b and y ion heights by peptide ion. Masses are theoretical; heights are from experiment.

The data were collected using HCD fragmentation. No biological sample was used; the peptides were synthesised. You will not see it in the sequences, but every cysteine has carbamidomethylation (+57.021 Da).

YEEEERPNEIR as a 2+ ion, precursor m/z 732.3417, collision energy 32
mz 175.119 relInt 400 ion y1
mz 288.203 relInt 999 ion y2
mz 293.113 relInt 240 ion b2
mz 392.725 relInt 290 ion y6++
mz 422.156 relInt 70 ion b3
mz 457.246 relInt 440 ion y7++
mz 521.767 relInt 190 ion y8++
mz 551.198 relInt 60 ion b4
mz 586.289 relInt 400 ion y9++
mz 588.744 relInt 40 ion b9++
mz 628.341 relInt 430 ion y5
mz 836.342 relInt 130 ion b6
mz 1047.438 relInt 40 ion b8
mz 1176.480 relInt 659 ion b9
mz 1289.564 relInt 140 ion b10

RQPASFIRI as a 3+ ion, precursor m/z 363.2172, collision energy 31
mz 191.614 relInt 10 ion b3++
mz 285.167 relInt 999 ion b2
mz 288.203 relInt 180 ion y2
mz 401.287 relInt 200 ion y3
mz 453.257 relInt 70 ion b4
mz 540.289 relInt 30 ion b5
mz 548.355 relInt 100 ion y4
mz 635.388 relInt 290 ion y5
mz 706.425 relInt 20 ion y6

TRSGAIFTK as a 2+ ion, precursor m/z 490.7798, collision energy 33
mz 147.113 relInt 709 ion y1
mz 248.160 relInt 500 ion y2
mz 345.188 relInt 20 ion b3
mz 395.229 relInt 170 ion y3
mz 402.210 relInt 10 ion b4
mz 417.727 relInt 50 ion b8++
mz 473.247 relInt 380 ion b5
mz 586.331 relInt 999 ion b6
mz 636.372 relInt 20 ion y6
mz 733.399 relInt 679 ion b7
mz 834.447 relInt 270 ion b8

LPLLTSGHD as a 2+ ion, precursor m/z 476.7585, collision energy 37
mz 211.144 relInt 919 ion b2
mz 271.104 relInt 619 ion y2
mz 324.228 relInt 210 ion b3
mz 328.125 relInt 320 ion y3
mz 415.157 relInt 490 ion y4
mz 420.217 relInt 250 ion y8++
mz 437.312 relInt 20 ion b4
mz 516.205 relInt 749 ion y5
mz 629.289 relInt 999 ion y6
mz 742.373 relInt 629 ion y7
mz 839.426 relInt 170 ion y8

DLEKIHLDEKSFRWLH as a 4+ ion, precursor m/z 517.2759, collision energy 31
mz 156.077 relInt 999 ion y1
mz 229.118 relInt 315 ion b2
mz 269.161 relInt 35 ion y2
mz 358.161 relInt 53 ion b3
mz 368.198 relInt 18 ion y8+++
mz 368.703 relInt 123 ion b6++
mz 423.224 relInt 53 ion y6++
mz 425.245 relInt 18 ion b7++
mz 444.235 relInt 105 ion y10+++
mz 482.759 relInt 70 ion b8++
mz 486.256 relInt 18 ion b4
mz 487.272 relInt 140 ion y7++
mz 489.921 relInt 175 ion y11+++
mz 527.616 relInt 123 ion y12+++
mz 537.954 relInt 18 ion b13+++
mz 547.280 relInt 18 ion b9++
mz 551.793 relInt 228 ion y8++
mz 570.314 relInt 280 ion y13+++
mz 599.340 relInt 53 ion b5
mz 599.981 relInt 53 ion b14+++
mz 609.307 relInt 263 ion y9++
mz 611.341 relInt 35 ion y4
mz 613.328 relInt 631 ion y14+++
mz 637.676 relInt 88 ion b15+++
mz 651.023 relInt 53 ion y15+++
mz 665.849 relInt 228 ion y10++
mz 734.378 relInt 210 ion y11++
mz 736.399 relInt 123 ion b6
mz 758.410 relInt 35 ion y5
mz 790.920 relInt 105 ion y12++
mz 845.442 relInt 88 ion y6

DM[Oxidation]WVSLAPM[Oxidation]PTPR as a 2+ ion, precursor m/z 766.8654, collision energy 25
mz 263.070 relInt 450 ion b2
mz 272.172 relInt 60 ion y2
mz 449.149 relInt 549 ion b3
mz 470.272 relInt 110 ion y4
mz 548.217 relInt 260 ion b4
mz 635.249 relInt 70 ion b5
mz 635.834 relInt 30 ion y11++
mz 714.360 relInt 889 ion y6
mz 748.333 relInt 60 ion b6
mz 785.397 relInt 529 ion y7
mz 819.371 relInt 150 ion b7
mz 898.482 relInt 220 ion y8
mz 985.514 relInt 999 ion y9
mz 1084.582 relInt 250 ion y10
mz 1270.661 relInt 160 ion y11

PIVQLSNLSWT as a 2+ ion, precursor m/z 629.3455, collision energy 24
mz 120.066 relInt 182 ion y1
mz 211.144 relInt 216 ion b2
mz 306.145 relInt 840 ion y2
mz 310.213 relInt 136 ion b3
mz 393.177 relInt 114 ion y3
mz 438.271 relInt 204 ion b4
mz 506.261 relInt 45 ion y4
mz 551.355 relInt 284 ion b5
mz 638.387 relInt 182 ion b6
mz 707.336 relInt 57 ion y6
mz 752.430 relInt 227 ion b7
mz 865.514 relInt 556 ion b8
mz 948.479 relInt 34 ion y8
mz 952.546 relInt 999 ion b9
mz 1138.625 relInt 34 ion b10